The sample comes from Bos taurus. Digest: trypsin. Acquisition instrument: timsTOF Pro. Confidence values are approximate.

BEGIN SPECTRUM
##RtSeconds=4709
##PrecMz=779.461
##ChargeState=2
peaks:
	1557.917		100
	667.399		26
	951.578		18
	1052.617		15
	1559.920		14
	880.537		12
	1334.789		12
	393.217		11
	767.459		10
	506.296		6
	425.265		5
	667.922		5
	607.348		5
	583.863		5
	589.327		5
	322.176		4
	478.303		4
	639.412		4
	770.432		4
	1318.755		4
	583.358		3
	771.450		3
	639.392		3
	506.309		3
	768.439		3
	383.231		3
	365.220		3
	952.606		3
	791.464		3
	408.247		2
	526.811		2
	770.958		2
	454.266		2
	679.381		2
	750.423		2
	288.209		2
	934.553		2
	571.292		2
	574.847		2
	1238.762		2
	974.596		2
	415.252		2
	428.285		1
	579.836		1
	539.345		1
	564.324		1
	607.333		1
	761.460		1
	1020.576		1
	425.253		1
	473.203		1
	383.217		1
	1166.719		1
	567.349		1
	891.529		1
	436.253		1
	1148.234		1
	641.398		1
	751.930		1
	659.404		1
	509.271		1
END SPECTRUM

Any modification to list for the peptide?
Yes, the following: cyclisation to pyroglutamate on the N-terminus.

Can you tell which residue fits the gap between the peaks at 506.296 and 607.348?
Delta = 101.052; match: threonine (T) (residue mass 101.048).

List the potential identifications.
(-17.03)-QLPALTALQTLHLR 99%

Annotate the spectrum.
1557.917 parent | 667.399 y12^2+ | 951.578 y8 | 1052.617 y9 | 880.537 y7 | 393.217 b4 | 767.459 y6 | 506.296 b5 | 425.265 y3 | 607.348 b6 | 583.863 y10^2+ isotope | 589.327 b6-H2O | 322.176 b3 | 478.303 a5 | 583.358 y10^2+ | 639.392 y5 | 383.231 internal-PALT | 365.220 a4 | 791.464 b8 | 526.811 y9^2+ | 770.958 parent-NH3^2+ | 454.266 internal-PALTA | 750.423 y6-NH3 | 934.553 y8-NH3 | 574.847 y10-NH3^2+ | 1020.576 b10 | 567.349 internal-PALTAL

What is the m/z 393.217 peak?
The annotation at m/z 393.217 is b4, which stands for the first 4 residues (QLPA), charge 1+.